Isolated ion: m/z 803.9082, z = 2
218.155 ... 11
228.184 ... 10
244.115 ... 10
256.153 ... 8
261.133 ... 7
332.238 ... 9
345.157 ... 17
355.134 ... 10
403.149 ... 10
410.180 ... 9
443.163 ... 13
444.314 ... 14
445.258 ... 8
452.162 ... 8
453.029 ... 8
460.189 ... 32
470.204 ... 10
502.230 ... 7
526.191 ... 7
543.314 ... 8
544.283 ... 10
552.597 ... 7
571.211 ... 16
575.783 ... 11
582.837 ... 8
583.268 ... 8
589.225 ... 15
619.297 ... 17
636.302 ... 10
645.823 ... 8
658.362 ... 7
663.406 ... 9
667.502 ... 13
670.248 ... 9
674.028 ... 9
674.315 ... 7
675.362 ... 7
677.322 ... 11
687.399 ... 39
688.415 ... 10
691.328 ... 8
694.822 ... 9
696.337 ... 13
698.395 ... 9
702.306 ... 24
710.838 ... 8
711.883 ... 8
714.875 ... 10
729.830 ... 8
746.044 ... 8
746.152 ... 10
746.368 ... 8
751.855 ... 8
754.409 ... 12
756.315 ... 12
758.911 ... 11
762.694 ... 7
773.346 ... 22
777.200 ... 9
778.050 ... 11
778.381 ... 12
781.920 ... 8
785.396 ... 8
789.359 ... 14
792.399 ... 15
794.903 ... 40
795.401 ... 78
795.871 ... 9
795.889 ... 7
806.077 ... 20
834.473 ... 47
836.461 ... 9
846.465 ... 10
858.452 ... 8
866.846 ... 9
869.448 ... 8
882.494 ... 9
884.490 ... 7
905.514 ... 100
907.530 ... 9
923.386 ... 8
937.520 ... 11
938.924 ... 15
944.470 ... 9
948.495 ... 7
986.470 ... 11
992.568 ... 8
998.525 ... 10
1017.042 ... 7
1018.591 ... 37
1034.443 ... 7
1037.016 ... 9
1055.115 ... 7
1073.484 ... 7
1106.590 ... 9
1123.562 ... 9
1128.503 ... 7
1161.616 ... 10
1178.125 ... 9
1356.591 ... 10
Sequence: WGTDELAFNELLAK
Confidence: 0.99
Modifications: none | Monoisotopic mass: 1605.8039 Da | Precursor mass error: -1.3 ppm | Share of listed intensity explained: 39% | Bonds covered: 8 of 13 | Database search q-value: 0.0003
Peaks accounted for:
905.514	y8
795.401	precursor-NH3 2+
834.473	y7
794.903	precursor-H2O 2+
687.399	y6
1018.591	y9
460.189	b4
702.306	b6
773.346	b7
345.157	b3
571.211	b5-H2O
589.225	b5
444.314	y4
403.149	int(GTDE)
1034.443	b9
674.315	a6

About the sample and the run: organism=Bos taurus. Sample details: material: feces; setting: rewilded free-ranging herd, forest and coastal foraging; extract: microbial cell protein, in-gel tryptic digest. The proteins were cleaved with trypsin. Acquisition instrument: timsTOF Pro.